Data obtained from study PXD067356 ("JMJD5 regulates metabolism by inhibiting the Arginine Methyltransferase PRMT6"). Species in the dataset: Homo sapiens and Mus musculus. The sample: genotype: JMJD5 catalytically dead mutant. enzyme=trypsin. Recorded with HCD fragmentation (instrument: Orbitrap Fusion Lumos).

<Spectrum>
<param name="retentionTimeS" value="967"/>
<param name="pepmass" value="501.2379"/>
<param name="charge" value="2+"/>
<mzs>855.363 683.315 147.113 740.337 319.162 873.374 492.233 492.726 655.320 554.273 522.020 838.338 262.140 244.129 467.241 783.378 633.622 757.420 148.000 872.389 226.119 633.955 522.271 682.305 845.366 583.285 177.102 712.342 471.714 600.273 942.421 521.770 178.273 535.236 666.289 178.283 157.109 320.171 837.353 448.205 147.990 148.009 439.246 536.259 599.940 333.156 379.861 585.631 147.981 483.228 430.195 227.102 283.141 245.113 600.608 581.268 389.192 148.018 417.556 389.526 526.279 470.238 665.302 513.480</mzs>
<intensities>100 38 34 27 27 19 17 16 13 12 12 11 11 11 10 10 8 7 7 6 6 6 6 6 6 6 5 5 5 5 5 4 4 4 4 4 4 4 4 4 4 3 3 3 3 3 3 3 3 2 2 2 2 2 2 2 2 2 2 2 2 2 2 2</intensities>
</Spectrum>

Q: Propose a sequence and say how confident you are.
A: RYFSEGDK 99%

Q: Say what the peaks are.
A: 147.113 y1, 262.140 y2, 319.162 y3, 448.205 y4, 535.236 y5, 682.305 y6, 845.366 y7, 320.171 b2, 467.241 b3, 554.273 b4, 683.315 b5, 740.337 b6, 855.363 b7, 244.129 y2-H2O, 245.113 y2-NH3, 430.195 y4-H2O, 536.259 b4-H2O, 665.302 b5-H2O, 666.289 b5-NH3, 333.156 b5-H2O++, 837.353 b7-H2O, 838.338 b7-NH3, 439.246 a3, 526.279 a4, 655.320 a5, 712.342 a6, 492.233 prec-H2O++, 492.726 prec-NH3++

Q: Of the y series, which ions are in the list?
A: y1, y2, y3, y4, y5, y6 and y7.

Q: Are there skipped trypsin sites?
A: Count: 1. Location: after R1.

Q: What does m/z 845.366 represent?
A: The signal at m/z 845.366 is annotated y7: the last 7 residues (YFSEGDK), charge 1+.